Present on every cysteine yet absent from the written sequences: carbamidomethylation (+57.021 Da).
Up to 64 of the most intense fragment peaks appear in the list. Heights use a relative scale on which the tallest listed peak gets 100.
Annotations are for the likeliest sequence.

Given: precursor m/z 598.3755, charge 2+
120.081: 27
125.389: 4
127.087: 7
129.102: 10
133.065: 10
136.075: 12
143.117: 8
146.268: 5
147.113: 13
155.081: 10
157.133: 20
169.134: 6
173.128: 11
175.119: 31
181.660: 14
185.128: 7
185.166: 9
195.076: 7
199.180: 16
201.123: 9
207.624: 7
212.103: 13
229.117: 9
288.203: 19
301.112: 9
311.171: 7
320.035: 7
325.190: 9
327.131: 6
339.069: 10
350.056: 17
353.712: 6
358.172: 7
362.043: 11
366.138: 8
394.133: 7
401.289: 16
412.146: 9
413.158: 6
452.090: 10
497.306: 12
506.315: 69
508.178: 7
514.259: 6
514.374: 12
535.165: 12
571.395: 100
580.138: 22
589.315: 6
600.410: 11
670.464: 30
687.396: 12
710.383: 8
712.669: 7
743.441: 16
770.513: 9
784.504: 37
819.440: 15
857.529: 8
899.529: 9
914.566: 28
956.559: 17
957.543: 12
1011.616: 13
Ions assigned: 147.113 y(1); 600.410 y(6); 770.513 y(8); 914.566 y(10); 1011.616 y(11); 506.315 y(11)^2+; 185.128 b(2); 129.102 y(1)-18; 497.306 y(11)-18^2+; 157.133 a(2)
Candidate: ALPGSGLGLAIVK - 99%
PTMs: none | Calculated mass: 1194.7336 Da | Error: +2.4 ppm | Protein match: Signal transduction histidine-protein kinase/phosphatase MprB (mprB, P9WGL1) | Protein's organism: Mycobacterium tuberculosis | Precursor neutral mass: 1194.736 Da | Order taken from the database: A1-L2, G4-S5, G6-L7, G8-V12

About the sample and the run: Sample source (organism): Mycobacterium tuberculosis H37Rv. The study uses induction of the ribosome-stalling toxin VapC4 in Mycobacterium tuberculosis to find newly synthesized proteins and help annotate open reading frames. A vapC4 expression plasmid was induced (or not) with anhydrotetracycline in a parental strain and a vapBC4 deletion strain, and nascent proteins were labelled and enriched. Protein cleavage by trypsin. Acquisition instrument: Orbitrap Eclipse.